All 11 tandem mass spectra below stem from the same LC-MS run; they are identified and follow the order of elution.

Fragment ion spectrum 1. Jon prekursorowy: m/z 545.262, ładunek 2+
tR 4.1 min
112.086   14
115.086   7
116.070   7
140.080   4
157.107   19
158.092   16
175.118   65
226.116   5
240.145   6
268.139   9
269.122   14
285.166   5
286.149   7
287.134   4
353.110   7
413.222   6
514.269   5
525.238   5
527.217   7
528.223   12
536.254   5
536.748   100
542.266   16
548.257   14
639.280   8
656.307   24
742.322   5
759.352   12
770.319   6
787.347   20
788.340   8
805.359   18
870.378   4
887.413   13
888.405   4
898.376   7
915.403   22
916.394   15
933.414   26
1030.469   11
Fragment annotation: 112.086 R-NH3 immonium | 157.107 y1-H2O | 158.092 y1-NH3 | 175.118 y1 | 268.139 b2-NH3 | 285.166 b2 | 286.149 y2-NH3 | 413.222 b3 | 514.269 a4 | 525.238 b4-NH3 | 536.254 precursor-H2O++ | 536.748 precursor-NH3++ | 542.266 b4 | 548.257 y4 | 639.280 b5-NH3 | 656.307 b5 | 759.352 a6 | 770.319 b6-NH3 | 787.347 b6 | 805.359 y6 | 887.413 a7 | 898.376 b7-NH3 | 915.403 b7 | 916.394 y7-NH3 | 933.414 y7
Call: RQQENMQR
Probability correct: 0.99
Modifications: none | Monoisotopic mass: 1088.5145 Da | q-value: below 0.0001

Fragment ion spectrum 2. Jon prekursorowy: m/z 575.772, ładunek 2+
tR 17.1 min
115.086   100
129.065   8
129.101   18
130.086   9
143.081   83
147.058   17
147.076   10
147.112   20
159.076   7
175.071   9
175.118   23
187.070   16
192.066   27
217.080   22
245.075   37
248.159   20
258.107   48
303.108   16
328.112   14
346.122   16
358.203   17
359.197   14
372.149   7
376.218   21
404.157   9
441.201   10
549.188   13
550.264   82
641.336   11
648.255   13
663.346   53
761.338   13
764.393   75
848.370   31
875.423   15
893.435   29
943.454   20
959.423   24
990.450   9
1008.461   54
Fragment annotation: 115.086 a2 | 129.101 y1-H2O | 130.086 y1-NH3 | 143.081 b2 | 147.112 y1 | 159.076 int(AD-CO) | 187.070 int(AD) | 217.080 int(DE-CO) | 245.075 int(DE) | 248.159 y2 | 258.107 b3 | 303.108 int(C[+71.0371]Q) | 328.112 int(DET-H2O) | 346.122 int(DET) | 358.203 y3-H2O | 376.218 y3 | 404.157 int(C[+71.0371]QT) | 550.264 y4 | 663.346 y5 | 764.393 y6 | 875.423 y7-H2O | 893.435 y7 | 990.450 y8-H2O | 1008.461 y8
Call: AADETLC[+71.0371]QTK
Probability correct: 0.90

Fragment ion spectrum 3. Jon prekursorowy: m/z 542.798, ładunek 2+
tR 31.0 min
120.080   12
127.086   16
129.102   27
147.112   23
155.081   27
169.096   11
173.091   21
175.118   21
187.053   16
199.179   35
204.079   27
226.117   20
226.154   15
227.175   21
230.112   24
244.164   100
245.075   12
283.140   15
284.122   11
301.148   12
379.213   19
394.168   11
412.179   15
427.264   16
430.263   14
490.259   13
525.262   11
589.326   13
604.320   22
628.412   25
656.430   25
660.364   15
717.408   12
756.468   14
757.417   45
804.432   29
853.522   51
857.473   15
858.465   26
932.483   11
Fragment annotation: 175.118 y1 | 204.079 a2 | 427.264 y7++ | 628.412 y5 | 756.468 y6 | 853.522 y7
Call: GC[+71.0371]PQLQVLR
Probability correct: 0.90
Likely interfering peptide: LITPAVVSER, charge 2, m/z 542.82; its peaks: 227.175 b2 | 490.259 y4 | 589.326 y5 | 660.364 y6 | 757.417 y7 | 858.465 y8

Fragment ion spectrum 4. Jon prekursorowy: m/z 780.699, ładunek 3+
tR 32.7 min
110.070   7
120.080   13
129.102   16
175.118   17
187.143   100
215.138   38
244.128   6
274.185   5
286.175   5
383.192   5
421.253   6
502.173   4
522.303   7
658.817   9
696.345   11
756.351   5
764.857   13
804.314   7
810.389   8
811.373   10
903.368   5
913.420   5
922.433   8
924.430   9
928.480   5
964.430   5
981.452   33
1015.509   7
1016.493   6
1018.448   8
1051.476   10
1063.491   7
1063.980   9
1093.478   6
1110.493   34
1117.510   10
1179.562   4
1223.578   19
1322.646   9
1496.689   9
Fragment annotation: 120.080 F immonium | 175.118 y1 | 187.143 a2 | 215.138 b2 | 244.128 int(DK) | 274.185 y2 | 286.175 b3 | 383.192 b4-H2O | 421.253 y3 | 522.303 y4 | 696.345 y5 | 810.389 y6 | 924.430 y7 | 964.430 y8-NH3 | 981.452 y8 | 1018.448 b9 | 1110.493 y9 | 1117.510 b10 | 1223.578 y10 | 1322.646 y11 | 1496.689 y12
Call: TLADAEDKC[+71.0371]VIEGNNC[+71.0371]TFVR
Probability correct: 0.90

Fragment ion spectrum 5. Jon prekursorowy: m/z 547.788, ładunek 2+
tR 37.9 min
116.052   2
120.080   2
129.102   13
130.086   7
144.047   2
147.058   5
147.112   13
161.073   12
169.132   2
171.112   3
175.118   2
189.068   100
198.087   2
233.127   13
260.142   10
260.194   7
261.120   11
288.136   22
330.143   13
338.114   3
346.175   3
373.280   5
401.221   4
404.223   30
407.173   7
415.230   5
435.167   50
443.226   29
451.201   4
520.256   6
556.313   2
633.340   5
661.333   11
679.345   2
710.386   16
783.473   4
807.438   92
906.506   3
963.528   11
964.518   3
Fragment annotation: 129.102 y1-H2O | 130.086 y1-NH3 | 147.112 y1 | 161.073 a2 | 189.068 b2 | 233.127 int(PY-CO) | 260.142 a3 | 260.194 y2 | 261.120 int(PY) | 288.136 b3 | 338.114 int(YC[+71.0371]) | 373.280 y3 | 401.221 int(C[+71.0371]II) | 404.223 y6++ | 435.167 int(PYC[+71.0371]) | 451.201 int(YC[+71.0371]I) | 661.333 int(PYC[+71.0371]II) | 710.386 y5 | 807.438 y6 | 906.506 y7 | 963.528 y8
Call: MGVPYC[+71.0371]IIK
Probability correct: 0.90

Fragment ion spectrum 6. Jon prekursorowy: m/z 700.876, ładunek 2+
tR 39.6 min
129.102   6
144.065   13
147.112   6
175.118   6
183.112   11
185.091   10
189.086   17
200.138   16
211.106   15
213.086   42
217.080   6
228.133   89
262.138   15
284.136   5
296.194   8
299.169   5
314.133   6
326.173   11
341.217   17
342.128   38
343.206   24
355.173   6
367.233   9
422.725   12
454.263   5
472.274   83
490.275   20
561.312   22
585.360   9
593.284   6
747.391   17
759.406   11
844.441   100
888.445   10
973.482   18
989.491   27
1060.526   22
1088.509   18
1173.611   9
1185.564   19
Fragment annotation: 129.102 y1-H2O | 147.112 y1 | 200.138 a2 | 211.106 b2-NH3 | 228.133 b2 | 262.138 y2 | 299.169 int(NLA) | 341.217 b3 | 454.263 y4-H2O | 472.274 y4 | 585.360 y5 | 759.406 y6 | 888.445 y7 | 989.491 y8 | 1060.526 y9 | 1173.611 y10
Call: LNLATEC[+71.0371]LPLDK
Probability correct: 0.90
Likely interfering peptide: DTPDEPWAFPAR, charge 2, m/z 701.32; its peaks: 175.118 y1 | 217.080 b2 | 314.133 b3 | 343.206 y3 | 490.275 y4 | 561.312 y5 | 747.391 y6 | 844.441 y7 | 973.482 y8 | 1088.509 y9 | 1185.564 y10

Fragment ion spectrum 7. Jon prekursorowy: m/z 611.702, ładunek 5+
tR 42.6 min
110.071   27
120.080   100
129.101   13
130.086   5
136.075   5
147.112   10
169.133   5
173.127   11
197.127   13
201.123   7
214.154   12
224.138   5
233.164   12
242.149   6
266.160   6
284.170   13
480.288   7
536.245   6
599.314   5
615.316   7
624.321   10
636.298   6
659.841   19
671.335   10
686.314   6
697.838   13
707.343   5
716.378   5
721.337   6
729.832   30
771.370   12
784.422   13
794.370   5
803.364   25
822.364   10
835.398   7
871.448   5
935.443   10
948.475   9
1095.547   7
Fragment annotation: 110.071 H immonium | 120.080 F immonium | 129.101 y1-H2O | 130.086 y1-NH3 | 147.112 y1 | 169.133 int(PV-CO) | 197.127 int(PV) | 214.154 a2 | 224.138 b2-H2O | 242.149 b2 | 266.160 y2-H2O | 284.170 y2 | 480.288 y4 | 599.314 b5-H2O | 624.321 b11-H2O++ | 659.841 b12-H2O++ | 671.335 b6-NH3 | 686.314 y11++ | 716.378 b13-H2O++ | 729.832 y12++ | 771.370 y13-CH4SO++ | 784.422 b7-NH3 | 803.364 y13++
Call: QLFLDAIHPTEAIFSEDRNTM[Oxidation]EPVHK
Probability correct: 0.90
Modifications: oxidation on M21 | Monoisotopic mass: 3053.4917 Da | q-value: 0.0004

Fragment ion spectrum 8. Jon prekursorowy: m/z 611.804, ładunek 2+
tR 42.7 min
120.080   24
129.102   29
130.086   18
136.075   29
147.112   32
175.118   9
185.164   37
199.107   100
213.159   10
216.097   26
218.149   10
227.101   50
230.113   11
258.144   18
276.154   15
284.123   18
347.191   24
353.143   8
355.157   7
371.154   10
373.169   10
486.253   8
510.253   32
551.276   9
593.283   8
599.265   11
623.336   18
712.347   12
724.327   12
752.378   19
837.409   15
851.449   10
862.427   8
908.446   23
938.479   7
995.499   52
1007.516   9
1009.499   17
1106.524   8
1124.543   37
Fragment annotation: 175.118 y1 | 216.097 b2 | 593.283 y4 | 724.327 y5 | 837.409 y6 | 908.446 y7 | 1007.516 y8
Call: TNVALMC[+71.0371]MLR
Probability correct: 0.90

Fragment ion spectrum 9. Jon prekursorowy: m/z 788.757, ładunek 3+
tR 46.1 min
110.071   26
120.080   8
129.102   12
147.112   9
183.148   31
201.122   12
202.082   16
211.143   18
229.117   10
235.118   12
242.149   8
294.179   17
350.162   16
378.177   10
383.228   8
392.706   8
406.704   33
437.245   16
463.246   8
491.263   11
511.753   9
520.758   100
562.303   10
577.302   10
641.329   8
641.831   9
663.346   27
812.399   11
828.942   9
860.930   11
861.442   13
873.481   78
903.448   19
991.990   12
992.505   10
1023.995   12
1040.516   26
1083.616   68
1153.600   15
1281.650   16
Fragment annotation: 110.071 H immonium | 129.102 y1-H2O | 147.112 y1 | 183.148 int(PL-CO) | 201.122 int(LD-CO) | 211.143 int(PL) | 229.117 int(LD) | 235.118 b2 | 242.149 int(LQ) | 350.162 b6++ | 378.177 y3 | 383.228 int(PITA) | 406.704 b7++ | 437.245 y8++ | 463.246 b8++ | 491.263 y4 | 511.753 b9-H2O++ | 520.758 b9++ | 562.303 y5 | 577.302 b10++ | 641.329 b11++ | 641.831 b11++ M+1 | 663.346 y6 | 812.399 b7 | 873.481 y8 | 1040.516 b9 | 1083.616 y10 | 1153.600 b10 | 1281.650 b11
Call: HPPHTELLDLQPLPITALGC[+71.0371]K
Probability correct: 0.90

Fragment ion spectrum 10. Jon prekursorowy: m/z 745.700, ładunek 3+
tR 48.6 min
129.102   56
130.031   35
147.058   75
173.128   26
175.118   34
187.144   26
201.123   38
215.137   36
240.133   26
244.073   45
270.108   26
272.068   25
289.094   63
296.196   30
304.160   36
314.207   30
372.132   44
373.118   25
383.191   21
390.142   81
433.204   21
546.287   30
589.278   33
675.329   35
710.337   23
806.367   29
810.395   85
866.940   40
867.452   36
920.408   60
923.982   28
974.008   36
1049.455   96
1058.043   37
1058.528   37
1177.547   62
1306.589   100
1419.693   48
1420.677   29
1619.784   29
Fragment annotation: 147.058 a1 | 173.128 int(IS-CO) | 175.118 y1 | 187.144 int(TL-CO) | 201.123 int(IS) | 215.137 int(TL) | 272.068 b2-NH3 | 289.094 b2 | 296.196 int(LIS-H2O) | 304.160 y2 | 314.207 int(LIS) | 372.132 b3-H2O | 373.118 b3-NH3 | 390.142 b3 | 433.204 y3 | 546.287 y4 | 589.278 y9++ | 675.329 y5 | 710.337 y11++ | 806.367 y6 | 810.395 y13++ | 866.940 y14++ | 920.408 y7 | 974.008 y16++ | 1049.455 y8 | 1177.547 y9 | 1306.589 y10 | 1619.784 y13
Call: C[+71.0371]NTLISLIEKENMEIEER
Probability correct: 0.90

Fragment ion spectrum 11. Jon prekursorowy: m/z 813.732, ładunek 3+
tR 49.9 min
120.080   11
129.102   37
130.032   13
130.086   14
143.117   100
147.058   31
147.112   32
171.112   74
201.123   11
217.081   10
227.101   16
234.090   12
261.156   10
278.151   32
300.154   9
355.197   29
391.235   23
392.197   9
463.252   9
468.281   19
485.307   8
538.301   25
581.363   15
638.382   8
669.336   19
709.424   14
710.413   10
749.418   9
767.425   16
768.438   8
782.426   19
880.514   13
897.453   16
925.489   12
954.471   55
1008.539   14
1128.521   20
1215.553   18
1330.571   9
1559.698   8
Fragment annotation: 120.080 F immonium | 129.102 y1-H2O | 130.086 y1-NH3 | 143.117 a2 | 147.112 y1 | 171.112 b2 | 217.081 int(TD) | 227.101 int(EP) | 261.156 int(FL) | 278.151 y2 | 300.154 b3 | 355.197 int(PEK) | 391.235 y3 | 392.197 int(LMF) | 468.281 int(PEKI) | 538.301 y4 | 581.363 int(PEKII) | 638.382 int(PEKIIG) | 669.336 y5 | 749.418 b7-H2O | 767.425 b7 | 782.426 y6 | 880.514 b8 | 897.453 y7 | 954.471 y8 | 1128.521 y9 | 1215.553 y10 | 1330.571 y11 | 1559.698 y14
Call: GLEPEKIIGATDSC[+71.0371]GDLMFLMK
Probability correct: 0.90

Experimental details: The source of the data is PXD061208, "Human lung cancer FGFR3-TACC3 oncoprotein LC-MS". The specimen is from Homo sapiens. RIPA lysis, anti-FLAG M2 bead immunoprecipitation, FASP trypsin digestion; nanoLC (C18, 60 min gradient) on Orbitrap Exploris 480 with FAIMS (-40/-60 V), DDA HCD, label-free. Recorded for this sample: strain: A549; material: cell lysate immunoprecipitate; extract: anti-FLAG immunoprecipitation. Proteins were subjected to digestion with trypsin. Recorded with HCD fragmentation (instrument: Orbitrap Exploris 480).